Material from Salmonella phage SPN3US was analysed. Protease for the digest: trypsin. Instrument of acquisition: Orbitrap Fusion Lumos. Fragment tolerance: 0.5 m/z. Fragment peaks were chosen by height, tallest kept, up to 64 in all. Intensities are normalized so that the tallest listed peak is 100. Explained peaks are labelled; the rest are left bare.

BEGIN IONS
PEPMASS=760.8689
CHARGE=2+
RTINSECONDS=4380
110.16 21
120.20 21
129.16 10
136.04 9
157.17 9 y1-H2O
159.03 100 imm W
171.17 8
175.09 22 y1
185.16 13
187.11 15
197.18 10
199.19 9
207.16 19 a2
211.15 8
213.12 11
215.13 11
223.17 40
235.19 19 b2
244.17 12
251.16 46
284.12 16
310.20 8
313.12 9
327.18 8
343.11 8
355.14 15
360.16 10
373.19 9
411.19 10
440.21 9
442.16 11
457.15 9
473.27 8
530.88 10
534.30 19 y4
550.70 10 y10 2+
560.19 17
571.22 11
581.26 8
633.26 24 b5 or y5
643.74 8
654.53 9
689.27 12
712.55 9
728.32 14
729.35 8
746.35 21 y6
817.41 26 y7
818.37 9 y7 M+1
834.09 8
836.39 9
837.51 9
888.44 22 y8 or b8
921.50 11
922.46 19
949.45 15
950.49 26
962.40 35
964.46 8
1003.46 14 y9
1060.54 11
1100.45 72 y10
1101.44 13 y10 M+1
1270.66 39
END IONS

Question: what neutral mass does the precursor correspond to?
The m/z less the proton mass (1.00728), all multiplied by 2, is 1519.723 Da.

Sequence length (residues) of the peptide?
A total of 13 residues.

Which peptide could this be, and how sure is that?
{"SFWPDAALVAQC[Carbamidomethyl]R": "confident, 99%"}

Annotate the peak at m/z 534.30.
Identity of m/z 534.30: y4 - the last 4 residues (AQCR), charge 1+.

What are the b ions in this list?
b2.

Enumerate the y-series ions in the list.
y1, y4, y6, y7, y9 and y10.

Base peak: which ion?
m/z 159.03 is labelled imm W, which refers to the immonium ion of tryptophan.